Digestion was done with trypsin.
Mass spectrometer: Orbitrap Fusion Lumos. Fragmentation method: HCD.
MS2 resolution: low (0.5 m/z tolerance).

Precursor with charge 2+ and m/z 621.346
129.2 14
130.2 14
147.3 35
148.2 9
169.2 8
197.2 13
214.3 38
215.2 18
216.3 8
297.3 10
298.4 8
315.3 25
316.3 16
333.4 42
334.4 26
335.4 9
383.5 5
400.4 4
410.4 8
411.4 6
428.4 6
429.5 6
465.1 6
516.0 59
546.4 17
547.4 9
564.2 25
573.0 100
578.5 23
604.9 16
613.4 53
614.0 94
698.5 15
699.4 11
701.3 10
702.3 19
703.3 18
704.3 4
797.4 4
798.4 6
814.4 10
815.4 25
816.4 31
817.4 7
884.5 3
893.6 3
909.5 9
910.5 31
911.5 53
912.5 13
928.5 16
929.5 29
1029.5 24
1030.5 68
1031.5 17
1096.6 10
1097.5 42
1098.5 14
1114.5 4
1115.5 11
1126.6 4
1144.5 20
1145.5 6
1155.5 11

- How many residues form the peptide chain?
  Number of residues: 11.

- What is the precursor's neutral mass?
  1240.677 Da, where the mass equals 2 times (m/z − 1.00728).

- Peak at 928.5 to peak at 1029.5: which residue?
  gap=101.0; residue=threonine (T); residue mass=101.0

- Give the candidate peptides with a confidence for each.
  DPTNLQGKLQK, probability 0.90; VNTLIRPDGEK, probability 0.05

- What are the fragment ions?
  465.1 is y8^2 | 516.0 is y4 | 573.0 is y5 | 701.3 is y6 | 797.4 is y7-NH3 | 814.4 is y7 | 928.5 is y8 | 1029.5 is y9 | 1126.6 is y10